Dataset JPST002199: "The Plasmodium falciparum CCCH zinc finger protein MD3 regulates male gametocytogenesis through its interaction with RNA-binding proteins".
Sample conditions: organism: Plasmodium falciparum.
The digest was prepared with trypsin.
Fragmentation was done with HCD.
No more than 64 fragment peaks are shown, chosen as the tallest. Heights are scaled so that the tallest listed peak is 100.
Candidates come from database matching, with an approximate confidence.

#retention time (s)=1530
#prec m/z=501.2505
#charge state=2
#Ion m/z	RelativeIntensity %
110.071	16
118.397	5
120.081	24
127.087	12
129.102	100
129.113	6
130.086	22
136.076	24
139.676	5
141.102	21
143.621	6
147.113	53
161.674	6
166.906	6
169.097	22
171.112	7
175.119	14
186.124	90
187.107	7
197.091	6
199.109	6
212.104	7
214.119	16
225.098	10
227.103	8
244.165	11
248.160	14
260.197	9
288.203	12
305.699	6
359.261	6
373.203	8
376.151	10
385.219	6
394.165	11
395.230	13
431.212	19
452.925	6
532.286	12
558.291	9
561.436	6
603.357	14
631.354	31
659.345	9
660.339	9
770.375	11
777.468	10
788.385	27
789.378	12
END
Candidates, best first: {"NVETYFTK": 0.99}
Modifications: none
Theoretical neutral mass: 1000.4866 Da
Explained intensity: 53%
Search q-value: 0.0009
Precursor neutral mass: 1000.486 Da
Residues whose order the peaks leave open: N1-V2
Labelled peaks: immonium F (120.081) | y(1)-18 (129.102) | y(1)-17 (130.086) | immonium Y (136.076) | y(1) (147.113) | a(2) (186.124) | b(2)-17 (197.091) | b(2) (214.119) | y(2) (248.160) | y(3) (395.230) | y(4) (558.291) | y(5) (659.345) | y(6)-18 (770.375) | y(6) (788.385)